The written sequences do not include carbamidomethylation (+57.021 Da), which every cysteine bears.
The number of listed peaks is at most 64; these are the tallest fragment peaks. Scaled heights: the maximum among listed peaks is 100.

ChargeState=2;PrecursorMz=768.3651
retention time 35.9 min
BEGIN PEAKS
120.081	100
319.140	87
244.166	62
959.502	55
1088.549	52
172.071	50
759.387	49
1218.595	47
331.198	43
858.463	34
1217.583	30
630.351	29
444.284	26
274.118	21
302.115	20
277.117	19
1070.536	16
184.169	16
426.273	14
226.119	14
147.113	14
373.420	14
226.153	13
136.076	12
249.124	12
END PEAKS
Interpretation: NGFEETVEADLSPK (confident)
Chemical formula: C66H102N16O26 | Share of listed intensity explained: 86% | Bond coverage: 11 of 13 | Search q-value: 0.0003
Ion assignments: y1 147.113, y2 244.166, y3 331.198, y4 444.284, y6 630.351, y7 759.387, y8 858.463, y9 959.502, y10 1088.549, y11 1217.583, b2 172.071, b3 319.140, y2-H2O 226.153, y4-H2O 426.273, y10-H2O 1070.536, b3-NH3 302.115, int(FE-CO) 249.124, int(FE) 277.117, imm(F) 120.081

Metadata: Protease used: trypsin. Tandem mass spectra were obtained on Q Exactive HF by means of HCD fragmentation.